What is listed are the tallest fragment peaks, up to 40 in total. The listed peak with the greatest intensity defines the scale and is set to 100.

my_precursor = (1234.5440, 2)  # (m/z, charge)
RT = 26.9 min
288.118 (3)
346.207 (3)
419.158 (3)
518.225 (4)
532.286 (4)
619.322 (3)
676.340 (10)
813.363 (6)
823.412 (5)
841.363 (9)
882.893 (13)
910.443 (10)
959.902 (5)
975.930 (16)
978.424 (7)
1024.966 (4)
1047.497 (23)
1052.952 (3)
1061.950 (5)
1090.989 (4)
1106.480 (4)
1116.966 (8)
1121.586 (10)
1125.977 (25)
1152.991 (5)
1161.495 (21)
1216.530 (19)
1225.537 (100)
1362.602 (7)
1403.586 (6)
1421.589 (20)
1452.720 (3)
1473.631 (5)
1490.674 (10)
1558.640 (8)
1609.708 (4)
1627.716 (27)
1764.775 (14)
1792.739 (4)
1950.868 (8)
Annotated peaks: 1225.537 p-H2O++, 1627.716 y14, 1125.977 b19++, 1047.497 y9, 1161.495 b20++, 1421.589 b12, 1216.530 y11-NH3, 975.930 y16++, 1764.775 y15, 882.893 y15++, 910.443 y8, 1490.674 y13, 676.340 y6, 841.363 b7, 1116.966 b19-H2O++, 1950.868 y16, 1558.640 b13, 978.424 b8, 1362.602 y12, 1403.586 b12-H2O, 823.412 y7, 959.902 b17-H2O++, 1152.991 b20-NH3++, 1061.950 b18++, 1473.631 y13-NH3, 1106.480 b9, 518.225 b5, 532.286 y4, 1090.989 y18++, 1609.708 y14-H2O, 1792.739 b15, 1052.952 b18-H2O++, 346.207 y3, 419.158 b4, 288.118 b3, 619.322 y5
First choice: ESAMVWHHQEADHSFGSWQAK, very strong
Monoisotopic mass: 2467.0764 Da | Mass error: -1.2 ppm | Observed mass: 2467.073 Da | Order taken from the database: E1-A3, E10-D12

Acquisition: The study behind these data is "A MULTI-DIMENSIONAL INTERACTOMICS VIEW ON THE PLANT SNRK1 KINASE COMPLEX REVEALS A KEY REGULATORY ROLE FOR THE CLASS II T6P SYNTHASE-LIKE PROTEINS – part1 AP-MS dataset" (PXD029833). Origin (species): Arabidopsis thaliana. Digestion: trypsin.